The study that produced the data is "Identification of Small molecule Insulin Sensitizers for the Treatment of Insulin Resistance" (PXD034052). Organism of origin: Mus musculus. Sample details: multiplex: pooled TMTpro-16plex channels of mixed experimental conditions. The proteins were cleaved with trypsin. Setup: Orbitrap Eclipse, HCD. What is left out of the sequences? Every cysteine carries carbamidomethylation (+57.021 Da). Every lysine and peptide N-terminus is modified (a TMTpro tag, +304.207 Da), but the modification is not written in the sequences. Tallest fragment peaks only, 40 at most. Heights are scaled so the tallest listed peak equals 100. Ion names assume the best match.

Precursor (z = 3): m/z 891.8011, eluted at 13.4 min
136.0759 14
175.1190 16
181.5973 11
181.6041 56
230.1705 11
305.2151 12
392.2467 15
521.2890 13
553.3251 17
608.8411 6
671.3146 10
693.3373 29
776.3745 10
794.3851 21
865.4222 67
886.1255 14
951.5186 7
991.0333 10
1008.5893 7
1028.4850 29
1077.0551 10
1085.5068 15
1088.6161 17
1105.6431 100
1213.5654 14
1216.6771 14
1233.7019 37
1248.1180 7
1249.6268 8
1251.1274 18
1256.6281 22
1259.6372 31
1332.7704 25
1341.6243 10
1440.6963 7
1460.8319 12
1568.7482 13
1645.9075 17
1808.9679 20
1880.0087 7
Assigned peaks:
ion	m/z
imm Y	136.0759
y1	175.1190
tag ion	305.2151
b1	392.2467
b2	521.2890
y6^2	553.3251
y7-NH3^2	608.8411
b4	693.3373
b5-H2O	776.3745
b5	794.3851
b6	865.4222
precursor-NH3^3	886.1255
y14^2	991.0333
y5	1008.5893
b7	1028.4850
y16^2	1077.0551
b8	1085.5068
y6-NH3	1088.6161
y6	1105.6431
b9	1213.5654
y7-NH3	1216.6771
y7	1233.7019
y8	1332.7704
b10	1341.6243
b11	1440.6963
y9	1460.8319
b12	1568.7482
y11	1645.9075
y12	1808.9679
y13	1880.0087
Best candidate: SEGDTAYGQQVQPNTWKR
Confidence in the match: near certain, 99%
Mods: only the fixed ones
Formula: C104[13C]14H183N29[15N]4O37
Precursor mass error: +0.4 ppm
Matched intensity: 77%
Cleavages seen: 13 of 17
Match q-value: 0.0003
Species: Mus musculus
Residues the ladder does not order: G3-D4, N14-K17